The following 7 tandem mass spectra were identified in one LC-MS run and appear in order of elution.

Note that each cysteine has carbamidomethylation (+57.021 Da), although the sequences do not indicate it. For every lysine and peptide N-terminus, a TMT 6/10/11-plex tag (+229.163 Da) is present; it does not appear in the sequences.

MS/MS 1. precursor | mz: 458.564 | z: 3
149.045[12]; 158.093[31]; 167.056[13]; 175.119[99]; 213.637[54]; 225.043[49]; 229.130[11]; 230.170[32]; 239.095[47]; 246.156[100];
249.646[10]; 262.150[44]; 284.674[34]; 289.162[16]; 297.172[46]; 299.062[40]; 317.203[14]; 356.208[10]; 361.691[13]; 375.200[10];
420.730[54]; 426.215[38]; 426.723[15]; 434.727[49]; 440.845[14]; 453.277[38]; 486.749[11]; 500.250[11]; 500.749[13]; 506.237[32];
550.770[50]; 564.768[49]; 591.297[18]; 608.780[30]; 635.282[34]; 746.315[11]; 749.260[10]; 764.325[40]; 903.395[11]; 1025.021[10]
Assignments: 175.119 -> y1 +R, 246.156 -> y2 +A, 375.200 -> y3 +E, 506.237 -> y4 +M, 635.282 -> y5 +E, 764.325 -> y6 +E, 317.203 -> b1 +S, 434.727 -> b5++, 500.250 -> b6++ +M, 564.768 -> b7++ +E, 158.093 -> y1-NH3, 229.130 -> y2-NH3, 746.315 -> y6-H2O, 903.395 -> y7-NH3, 297.172 -> b3-NH3++, 361.691 -> b4-NH3++, 426.215 -> b5-NH3++, 230.170 -> whole tag, 500.749 -> b6++ M+1
Candidate: SHREEMEAR - 0.99
Calculated monoisotopic mass: 1372.6720 Da | Matched intensity: 53% | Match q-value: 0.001 | From protein: Isoform 2 of Core-binding factor subunit beta (CBFB, Q13951-2) | Taxon: Homo sapiens

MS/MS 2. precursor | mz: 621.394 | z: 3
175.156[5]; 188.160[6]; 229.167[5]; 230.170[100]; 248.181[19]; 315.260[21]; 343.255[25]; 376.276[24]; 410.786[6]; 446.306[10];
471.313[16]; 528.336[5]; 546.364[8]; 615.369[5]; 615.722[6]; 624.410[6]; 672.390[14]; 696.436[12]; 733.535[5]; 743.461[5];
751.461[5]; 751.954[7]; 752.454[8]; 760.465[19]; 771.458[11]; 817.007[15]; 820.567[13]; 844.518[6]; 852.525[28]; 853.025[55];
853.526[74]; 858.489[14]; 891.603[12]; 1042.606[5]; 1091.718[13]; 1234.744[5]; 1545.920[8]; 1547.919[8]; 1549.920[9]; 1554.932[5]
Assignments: 376.276 -> y1 +K, 733.535 -> y2 +K, 820.567 -> y3 +S, 410.786 -> y3++, 891.603 -> y4 +A, 446.306 -> y4++, 1091.718 -> y6 +SL, 546.364 -> y6++, 624.410 -> y8++ +GV, 696.436 -> y10++ +GS, 760.465 -> y11++ +Q, 343.255 -> b1 +L, 471.313 -> b2 +Q, 528.336 -> b3 +G, 615.369 -> b4 +S, 672.390 -> b5 +G, 771.458 -> b6 +V, 858.489 -> b7 +S, 1042.606 -> b9 +LA, 751.461 -> y11-H2O++, 751.954 -> y11-NH3++, 315.260 -> a1, 743.461 -> a6, 615.722 -> prec-NH3+++, 230.170 -> whole tag, 752.454 -> y11-NH3++ M+1
Candidate: LQGSGVSLASKK - 0.99
Calculated monoisotopic mass: 1861.1605 Da | Matched intensity: 60% | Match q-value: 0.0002 | From protein: Neuroblast differentiation-associated protein AHNAK (AHNAK, Q09666) | Taxon: Homo sapiens

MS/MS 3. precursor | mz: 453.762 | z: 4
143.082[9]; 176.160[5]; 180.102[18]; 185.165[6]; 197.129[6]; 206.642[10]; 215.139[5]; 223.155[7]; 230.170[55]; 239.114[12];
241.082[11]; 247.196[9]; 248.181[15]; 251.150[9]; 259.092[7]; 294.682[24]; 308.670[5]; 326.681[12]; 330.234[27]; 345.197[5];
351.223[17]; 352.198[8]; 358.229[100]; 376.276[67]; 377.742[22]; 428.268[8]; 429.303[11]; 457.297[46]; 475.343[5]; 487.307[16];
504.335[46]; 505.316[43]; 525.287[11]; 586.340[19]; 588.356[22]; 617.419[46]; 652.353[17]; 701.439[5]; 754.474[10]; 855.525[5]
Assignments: 376.276 -> y1 +K, 504.335 -> y2 +Q, 617.419 -> y3 +L, 754.474 -> y4 +H, 377.742 -> y4++, 855.525 -> y5 +T, 428.268 -> y5++, 358.229 -> b1 +Q, 457.297 -> b2 +V, 586.340 -> b3 +E, 487.307 -> y2-NH3, 330.234 -> a1, 429.303 -> a2, 197.129 -> int(LT-H2O), 215.139 -> int(LT), 223.155 -> int(HL-CO), 239.114 -> int(TH), 241.082 -> int(EE-H2O), 251.150 -> int(HL), 259.092 -> int(EE), 352.198 -> int(LTH), 230.170 -> whole tag
Candidate: QVEEELTHLQK - 0.99
Calculated monoisotopic mass: 1811.0195 Da | Matched intensity: 69% | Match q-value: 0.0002 | From protein: Isoform 2 of Tropomyosin alpha-4 chain (TPM4, P67936-2) | Taxon: Homo sapiens

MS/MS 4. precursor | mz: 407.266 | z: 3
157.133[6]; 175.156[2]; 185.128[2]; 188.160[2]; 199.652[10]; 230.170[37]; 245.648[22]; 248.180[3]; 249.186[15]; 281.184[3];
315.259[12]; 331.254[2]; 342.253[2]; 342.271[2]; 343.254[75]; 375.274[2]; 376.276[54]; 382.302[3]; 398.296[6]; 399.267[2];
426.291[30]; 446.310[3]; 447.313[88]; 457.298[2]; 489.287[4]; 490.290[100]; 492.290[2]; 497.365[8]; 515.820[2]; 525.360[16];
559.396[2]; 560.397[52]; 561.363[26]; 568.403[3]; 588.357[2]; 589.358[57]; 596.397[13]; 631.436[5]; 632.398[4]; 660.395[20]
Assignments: 376.276 -> y1 +K, 447.313 -> y2 +A, 560.397 -> y3 +L, 631.436 -> y4 +A, 343.254 -> b1 +L, 490.290 -> b2 +M(ox), 589.358 -> b3 +V, 660.395 -> b4 +A, 426.291 -> b2-CH4SO, 525.360 -> b3-CH4SO, 596.397 -> b4-CH4SO, 315.259 -> a1, 561.363 -> a3, 632.398 -> a4, 157.133 -> int(AL-CO), 185.128 -> int(AL), 230.170 -> whole tag
Candidate: LM(ox)VALAK - 0.99
Calculated monoisotopic mass: 1218.7776 Da | Matched intensity: 85% | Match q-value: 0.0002

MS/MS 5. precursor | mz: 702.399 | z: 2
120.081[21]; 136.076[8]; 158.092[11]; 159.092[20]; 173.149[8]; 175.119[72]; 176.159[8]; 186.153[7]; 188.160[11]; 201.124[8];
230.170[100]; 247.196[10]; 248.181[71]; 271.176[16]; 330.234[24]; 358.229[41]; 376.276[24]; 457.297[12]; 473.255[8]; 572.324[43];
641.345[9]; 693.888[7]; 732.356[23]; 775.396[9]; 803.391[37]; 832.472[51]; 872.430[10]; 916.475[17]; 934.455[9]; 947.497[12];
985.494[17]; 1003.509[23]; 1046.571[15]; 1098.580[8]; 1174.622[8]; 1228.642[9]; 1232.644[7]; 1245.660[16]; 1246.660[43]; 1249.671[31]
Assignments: 175.119 -> y1 +R, 832.472 -> y7, 947.497 -> y8 +D, 1046.571 -> y9 +V, 358.229 -> b1 +Q, 457.297 -> b2 +V, 572.324 -> b3 +D, 732.356 -> b4 +C, 803.391 -> b5 +A, 916.475 -> b6 +L, 1003.509 -> b7 +S, 158.092 -> y1-NH3, 271.176 -> y2-NH3, 985.494 -> b7-H2O, 1098.580 -> b8-H2O, 330.234 -> a1, 775.396 -> a5, 693.888 -> prec-NH3++, 201.124 -> int(LS), 230.170 -> whole tag
Candidate: QVDCALSLIR - 0.99
Calculated monoisotopic mass: 1402.7805 Da | Matched intensity: 62% | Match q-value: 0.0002 | From protein: NBAS subunit of NRZ tethering complex (NBAS, A2RRP1) | Taxon: Homo sapiens

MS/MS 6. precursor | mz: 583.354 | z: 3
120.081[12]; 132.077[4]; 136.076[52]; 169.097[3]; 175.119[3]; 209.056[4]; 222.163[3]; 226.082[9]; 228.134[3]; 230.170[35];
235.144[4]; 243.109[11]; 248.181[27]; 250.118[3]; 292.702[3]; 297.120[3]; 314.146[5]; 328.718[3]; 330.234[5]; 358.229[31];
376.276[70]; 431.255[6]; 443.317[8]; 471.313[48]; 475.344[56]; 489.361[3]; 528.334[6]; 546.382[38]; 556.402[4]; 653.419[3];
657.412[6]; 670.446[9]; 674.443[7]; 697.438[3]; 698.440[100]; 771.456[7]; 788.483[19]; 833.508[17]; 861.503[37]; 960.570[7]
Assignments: 376.276 -> y1 +K, 475.344 -> y2 +V, 546.382 -> y3 +A, 674.443 -> y4 +Q, 788.483 -> y5 +N, 358.229 -> b1 +Q, 471.313 -> b2 +I, 698.440 -> b4 +LN, 861.503 -> b5 +Y, 960.570 -> b6 +V, 657.412 -> y4-NH3, 771.456 -> y5-NH3, 330.234 -> a1, 443.317 -> a2, 556.402 -> a3, 670.446 -> a4, 833.508 -> a5, 228.134 -> int(LN), 243.109 -> int(NQ), 314.146 -> int(NQA), 136.076 -> imm. Y, 230.170 -> whole tag
Candidate: QILNYVNQAVK - 0.99
Calculated monoisotopic mass: 1747.0398 Da | Matched intensity: 85% | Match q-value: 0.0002 | From protein: Rho guanine nucleotide exchange factor 12 (ARHGEF12, Q9NZN5) | Taxon: Homo sapiens

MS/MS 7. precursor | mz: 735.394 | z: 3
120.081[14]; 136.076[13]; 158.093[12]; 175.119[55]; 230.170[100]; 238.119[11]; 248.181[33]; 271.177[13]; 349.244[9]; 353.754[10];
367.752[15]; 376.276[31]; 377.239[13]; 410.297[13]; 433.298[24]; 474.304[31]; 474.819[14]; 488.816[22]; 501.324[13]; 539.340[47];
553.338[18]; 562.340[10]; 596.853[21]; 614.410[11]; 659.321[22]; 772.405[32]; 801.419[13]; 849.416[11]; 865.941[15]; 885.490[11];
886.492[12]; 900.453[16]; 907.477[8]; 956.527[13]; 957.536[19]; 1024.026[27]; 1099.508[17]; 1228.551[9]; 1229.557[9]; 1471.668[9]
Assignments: 175.119 -> y1 +R, 474.304 -> y4 +SVL, 849.416 -> y7 +DME, 1099.508 -> y9 +SY, 1228.551 -> y10 +E, 377.239 -> b1 +F, 367.752 -> b2++ +K, 488.816 -> b4++ +LE, 553.338 -> b5++ +E, 596.853 -> b6++ +S, 801.419 -> b9++ +YDM, 865.941 -> b10++ +E, 158.093 -> y1-NH3, 271.177 -> y2-NH3, 900.453 -> b11-H2O++, 349.244 -> a1, 120.081 -> imm. F, 136.076 -> imm. Y, 230.170 -> whole tag, 1229.557 -> y10 M+1
Candidate: FKLEESYDMESVLR - 0.99
Calculated monoisotopic mass: 2203.1601 Da | Matched intensity: 54% | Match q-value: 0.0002 | From protein: Serpin B6 (SERPINB6, P35237) | Taxon: Homo sapiens

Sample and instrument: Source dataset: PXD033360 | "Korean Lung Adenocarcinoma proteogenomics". Sample: Homo sapiens. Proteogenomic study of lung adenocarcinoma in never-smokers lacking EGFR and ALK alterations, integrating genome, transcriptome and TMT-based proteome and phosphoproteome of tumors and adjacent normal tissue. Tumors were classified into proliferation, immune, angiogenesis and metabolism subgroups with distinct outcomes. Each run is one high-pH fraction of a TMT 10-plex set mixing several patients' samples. Sample details: material: lung tissue; clinical group: never-smoker lung adenocarcinoma without EGFR or ALK alteration; extract: tryptic peptides, high-pH reversed-phase fraction, global proteome; fraction: 1. Peptides were generated by digestion with trypsin. The spectra come from Q Exactive, and fragmentation was by HCD.